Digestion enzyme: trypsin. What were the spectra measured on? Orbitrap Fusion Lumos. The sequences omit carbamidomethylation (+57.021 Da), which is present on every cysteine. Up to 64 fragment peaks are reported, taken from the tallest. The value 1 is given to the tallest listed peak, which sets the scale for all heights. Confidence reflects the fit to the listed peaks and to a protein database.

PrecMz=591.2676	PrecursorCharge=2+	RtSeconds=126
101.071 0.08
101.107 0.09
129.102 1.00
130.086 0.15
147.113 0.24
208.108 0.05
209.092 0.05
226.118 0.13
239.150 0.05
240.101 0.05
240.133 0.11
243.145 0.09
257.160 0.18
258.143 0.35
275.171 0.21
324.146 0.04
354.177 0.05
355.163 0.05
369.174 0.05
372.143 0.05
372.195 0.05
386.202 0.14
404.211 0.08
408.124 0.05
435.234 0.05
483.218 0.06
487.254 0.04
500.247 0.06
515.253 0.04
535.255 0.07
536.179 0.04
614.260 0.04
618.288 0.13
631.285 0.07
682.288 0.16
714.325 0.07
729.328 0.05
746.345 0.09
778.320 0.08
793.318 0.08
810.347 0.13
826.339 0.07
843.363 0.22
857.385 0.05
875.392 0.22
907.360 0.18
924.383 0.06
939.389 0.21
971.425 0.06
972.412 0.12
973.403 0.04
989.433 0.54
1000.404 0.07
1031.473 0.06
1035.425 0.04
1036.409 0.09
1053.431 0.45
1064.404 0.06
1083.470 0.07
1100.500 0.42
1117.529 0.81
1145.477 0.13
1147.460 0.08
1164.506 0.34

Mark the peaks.
147.113: y1, 275.171: y2, 404.211: y3, 682.288: y5, 810.347: y6, 939.389: y7, 1053.431: y8, 243.145: b2, 500.247: b4, 631.285: b5, 778.320: b6, 907.360: b7, 1035.425: b8, 129.102: y1-H2O, 130.086: y1-NH3, 257.160: y2-H2O, 258.143: y2-NH3, 386.202: y3-H2O, 487.254: y4-CH4SO, 618.288: y5-CH4SO, 746.345: y6-CH4SO, 793.318: y6-NH3, 875.392: y7-CH4SO, 989.433: y8-CH4SO, 1036.409: y8-NH3, 226.118: b2-NH3, 354.177: b3-H2O, 355.163: b3-NH3, 483.218: b4-NH3, 614.260: b5-NH3, 714.325: b6-CH4SO, 843.363: b7-CH4SO, 971.425: b8-CH4SO, 101.107: a1, 408.124: int MM[Oxidation]E, 536.179: int EQMM[Oxidation], 101.071: imm Q

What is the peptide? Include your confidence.
KNEQMM[Oxidation]EQK
ID confidence: good, 90%
Other candidates: KNEQM[Oxidation]MEQK, speculative, 10%
The peaks do not settle the modification site.

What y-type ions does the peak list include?
y1, y2, y3, y5, y6, y7 and y8.

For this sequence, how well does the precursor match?
We calculate m/z 591.2681, so the error is -0.8 ppm.

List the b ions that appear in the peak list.
b2, b4, b5, b6, b7 and b8.

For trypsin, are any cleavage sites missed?
The number of missed sites is 1: after K1.